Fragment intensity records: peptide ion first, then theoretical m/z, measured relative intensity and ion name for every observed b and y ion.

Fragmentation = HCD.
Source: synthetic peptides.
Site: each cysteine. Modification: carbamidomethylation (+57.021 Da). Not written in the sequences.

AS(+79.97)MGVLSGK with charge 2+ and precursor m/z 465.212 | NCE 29
-----
147.11/70 y1
204.13/130 y2
239.04/50 b2
291.17/360 y3
346.19/10 y7++
404.25/510 y4
503.32/140 y5
560.34/1000 y6
691.38/150 y7
858.38/30 y8
-----

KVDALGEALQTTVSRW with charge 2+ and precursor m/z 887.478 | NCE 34
-----
205.10/20 y1
228.17/90 b2
343.20/250 b3
361.20/50 y2
414.23/160 b4
448.23/140 y3
527.32/190 b5
547.30/90 y4
584.34/30 b6
648.35/110 y5
713.38/90 b7
749.39/240 y6
784.42/100 b8
785.43/80 b15++
877.45/330 y7
897.50/70 b9
990.54/310 y8
1025.56/20 b10
1061.57/560 y9
1190.62/200 y10
1227.66/20 b12
1247.64/1000 y11
1360.72/300 y12
1431.76/150 y13
1546.79/120 y14
1645.85/20 y15
-----

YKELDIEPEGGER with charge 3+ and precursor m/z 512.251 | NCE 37
-----
175.12/140 y1
181.10/50 y3++
292.17/100 b2
304.16/10 y2
322.65/420 y6++
325.16/30 b5++
361.18/40 y3
418.20/610 y4
421.21/100 b3
534.29/70 b4
547.25/440 y5
644.30/1000 y6
649.32/270 b5
762.40/90 b6
773.34/30 y7
891.45/20 b7
-----

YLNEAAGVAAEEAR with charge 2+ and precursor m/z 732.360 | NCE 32
-----
175.12/100 y1
246.16/240 y2
277.15/340 b2
375.20/130 y3
391.20/240 b3
504.24/90 y4
520.24/100 b4
575.28/220 y5
591.28/50 b5
646.32/650 y6
662.31/30 b6
719.34/20 b7
745.38/180 y7
802.41/1000 y8
873.44/940 y9
944.48/610 y10
1073.52/210 y11
1187.57/360 y12
1300.65/20 y13
-----

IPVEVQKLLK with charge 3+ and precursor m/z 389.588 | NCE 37
-----
147.11/1000 y1
187.14/20 y3++
211.14/80 b2
251.19/10 y4++
260.20/720 y2
310.21/20 b3
315.22/10 y5++
364.76/50 y6++
373.28/490 y3
397.74/80 b7++
429.28/60 y7++
439.26/70 b4
454.28/10 b8++
478.81/60 y8++
501.38/540 y4
527.34/20 y9++
538.32/20 b5
629.43/290 y5
728.50/460 y6
794.48/90 b7
857.55/570 y7
956.61/250 y8
-----

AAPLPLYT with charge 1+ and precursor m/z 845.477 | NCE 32
-----
240.13/430 b3
283.13/440 y2
353.22/140 b4
396.21/20 y3
450.27/70 b5
493.27/1000 y4
563.36/60 b6
606.35/50 y5
703.40/180 y6
726.42/40 b7
-----

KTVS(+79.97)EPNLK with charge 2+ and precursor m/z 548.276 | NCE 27
-----
147.11/535 y1
230.15/241 b2
260.20/190 y2
329.22/138 b3
471.29/1000 y4
600.34/362 y5
625.26/207 b5
767.33/362 y6
836.35/259 b7
866.40/121 y7
949.44/362 b8
967.45/569 y8
-----

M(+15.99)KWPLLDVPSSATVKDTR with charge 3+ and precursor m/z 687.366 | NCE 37
-----
175.12/200 y1
276.14/360 b2
276.17/790 y2
391.19/50 y3
462.22/390 b3
519.29/100 y4
531.28/180 y10++
618.36/100 y5
672.35/60 b5
719.40/150 y6
790.44/100 y7
799.94/50 y15++
877.47/150 y8
900.46/140 b7
964.51/270 y9
999.53/70 b8
1061.56/1000 y10
1160.63/90 y11
1275.65/120 y12
1388.74/70 y13
-----

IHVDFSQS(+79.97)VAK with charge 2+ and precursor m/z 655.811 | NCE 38
-----
147.11/260 y1
218.15/190 y2
251.15/1000 b2
317.22/60 y3
350.22/170 b3
465.25/90 b4
-----